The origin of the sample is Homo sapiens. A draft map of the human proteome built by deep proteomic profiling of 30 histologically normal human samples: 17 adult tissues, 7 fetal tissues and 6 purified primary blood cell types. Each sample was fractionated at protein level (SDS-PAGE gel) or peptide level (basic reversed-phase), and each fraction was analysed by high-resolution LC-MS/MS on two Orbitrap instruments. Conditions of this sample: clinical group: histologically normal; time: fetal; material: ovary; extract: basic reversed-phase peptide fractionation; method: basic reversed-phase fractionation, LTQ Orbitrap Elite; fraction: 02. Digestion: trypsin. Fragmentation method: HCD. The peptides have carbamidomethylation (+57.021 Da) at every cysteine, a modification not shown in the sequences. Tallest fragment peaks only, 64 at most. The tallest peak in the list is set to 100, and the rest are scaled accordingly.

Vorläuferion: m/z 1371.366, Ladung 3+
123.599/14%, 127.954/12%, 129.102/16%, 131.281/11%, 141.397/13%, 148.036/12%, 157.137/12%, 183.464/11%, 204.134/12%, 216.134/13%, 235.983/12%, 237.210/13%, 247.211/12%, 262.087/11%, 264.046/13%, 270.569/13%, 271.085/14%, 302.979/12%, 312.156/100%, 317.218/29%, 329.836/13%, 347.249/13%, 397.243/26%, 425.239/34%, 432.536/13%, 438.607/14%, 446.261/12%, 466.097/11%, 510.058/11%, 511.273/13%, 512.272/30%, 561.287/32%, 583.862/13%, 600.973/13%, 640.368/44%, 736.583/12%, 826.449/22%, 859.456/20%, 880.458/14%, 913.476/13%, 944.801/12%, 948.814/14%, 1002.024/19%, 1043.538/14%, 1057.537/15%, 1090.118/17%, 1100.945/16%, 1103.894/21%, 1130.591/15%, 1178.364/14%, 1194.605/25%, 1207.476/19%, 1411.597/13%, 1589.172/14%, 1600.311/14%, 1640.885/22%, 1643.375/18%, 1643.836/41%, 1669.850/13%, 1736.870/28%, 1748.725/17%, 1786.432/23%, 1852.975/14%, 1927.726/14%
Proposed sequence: PVDLSKWSGPLSLQEVDEQPQHPLHVTYAGAAVDELGK picked at isotope +1 [likely, 70%]; else PVDLSKWSGPLSLQ[Deamidated]EVDEQPQHPLHVTYAGAAVDELGK [unlikely, 10%]; else PVDLSKWSGPLSLQEVDEQ[Deamidated]PQHPLHVTYAGAAVDELGK [unlikely, 5%]
From protein: Phosphatidylethanolamine-binding protein 1 (PEBP1, P30086)
Organism: Homo sapiens
Peak annotations under the best match:
m/z 129.102: y1-H2O
m/z 204.134: y2
m/z 312.156: b3
m/z 317.218: y3
m/z 397.243: a4
m/z 425.239: b4
m/z 446.261: y4
m/z 512.272: b5
m/z 561.287: y5
m/z 640.368: b6
m/z 826.449: b7
m/z 859.456: y9
m/z 880.458: y17-H2O^2
m/z 913.476: b8
m/z 1002.024: y19^2
m/z 1057.537: y20-NH3^2
m/z 1194.605: y12